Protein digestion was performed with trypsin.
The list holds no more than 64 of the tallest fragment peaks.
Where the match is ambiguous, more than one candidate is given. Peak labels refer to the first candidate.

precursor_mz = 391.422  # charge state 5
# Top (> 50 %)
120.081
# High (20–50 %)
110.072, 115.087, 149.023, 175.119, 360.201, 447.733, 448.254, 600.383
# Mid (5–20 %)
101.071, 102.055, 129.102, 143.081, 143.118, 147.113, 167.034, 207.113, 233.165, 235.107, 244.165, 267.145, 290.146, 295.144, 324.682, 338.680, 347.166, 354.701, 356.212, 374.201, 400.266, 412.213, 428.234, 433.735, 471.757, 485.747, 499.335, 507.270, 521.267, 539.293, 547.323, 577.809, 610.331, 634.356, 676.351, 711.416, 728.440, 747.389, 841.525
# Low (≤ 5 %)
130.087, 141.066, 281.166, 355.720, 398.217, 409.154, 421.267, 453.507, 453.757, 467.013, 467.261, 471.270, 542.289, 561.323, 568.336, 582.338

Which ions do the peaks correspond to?
101.071 → Imm-Q
110.072 → Imm-H
115.087 → a2
120.081 → Imm-F
129.102 → y1-H2O
130.087 → y1-NH3
143.081 → b2
147.113 → y1
244.165 → y2
355.720 → y6-H2O 2+
356.212 → y6-NH3 2+
398.217 → internal LHF
400.266 → y3
421.267 → y7 2+
499.335 → y4
568.336 → y9 2+
600.383 → y5
711.416 → y6-NH3
728.440 → y6
841.525 → y7

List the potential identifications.
AADGRPLHFFIQTVRPK
Posterior probability: 0.99

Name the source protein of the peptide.
Myogenesis-regulating glycosidase (Myorg, Q69ZQ1), residues 136 to 152.

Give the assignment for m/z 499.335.
m/z 499.335 corresponds to y4, i.e. the last 4 residues (VRPK), charge 1+.